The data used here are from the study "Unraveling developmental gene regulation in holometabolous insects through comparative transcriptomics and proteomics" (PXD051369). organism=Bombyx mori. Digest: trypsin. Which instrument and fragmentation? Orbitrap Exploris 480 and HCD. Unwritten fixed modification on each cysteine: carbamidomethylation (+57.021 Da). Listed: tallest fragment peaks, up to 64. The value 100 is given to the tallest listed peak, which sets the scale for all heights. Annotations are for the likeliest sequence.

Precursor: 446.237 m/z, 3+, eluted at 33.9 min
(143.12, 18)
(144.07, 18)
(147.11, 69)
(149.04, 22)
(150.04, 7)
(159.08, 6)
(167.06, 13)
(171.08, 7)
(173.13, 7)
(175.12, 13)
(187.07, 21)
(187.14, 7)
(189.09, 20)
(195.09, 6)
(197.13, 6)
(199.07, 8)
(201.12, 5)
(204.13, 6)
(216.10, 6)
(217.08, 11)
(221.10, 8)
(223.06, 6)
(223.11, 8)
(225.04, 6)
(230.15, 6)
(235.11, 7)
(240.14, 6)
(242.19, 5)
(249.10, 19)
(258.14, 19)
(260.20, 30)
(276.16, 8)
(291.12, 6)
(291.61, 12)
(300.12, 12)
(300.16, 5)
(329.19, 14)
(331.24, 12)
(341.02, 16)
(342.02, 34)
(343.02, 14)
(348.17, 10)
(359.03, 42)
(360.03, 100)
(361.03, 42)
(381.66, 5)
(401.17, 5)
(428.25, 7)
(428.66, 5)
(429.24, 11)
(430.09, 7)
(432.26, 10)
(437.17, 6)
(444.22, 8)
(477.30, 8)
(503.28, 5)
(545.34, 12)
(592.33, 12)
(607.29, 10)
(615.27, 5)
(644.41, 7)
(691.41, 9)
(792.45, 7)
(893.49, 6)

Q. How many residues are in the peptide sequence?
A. Residues: 12.

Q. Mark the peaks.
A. 147.11 (y1), 189.09 (a2), 199.07 (b2-18), 217.08 (b2), 230.15 (y4-18(2+)), 477.30 (y4), 592.33 (y5), 792.45 (y7), 893.49 (y8)

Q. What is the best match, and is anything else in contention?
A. DTINTTVDTTKK
How sure: 99%

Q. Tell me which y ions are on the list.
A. y1, y4, y5, y7 and y8.

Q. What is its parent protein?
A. Perilipin-4-like (A0A8R2DLM7), residues 721 to 732 (shared; other genes: 21).

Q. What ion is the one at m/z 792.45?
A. The signal at m/z 792.45 is annotated y7: the last 7 residues (TVDTTKK), charge 1+.

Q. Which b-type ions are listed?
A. b2.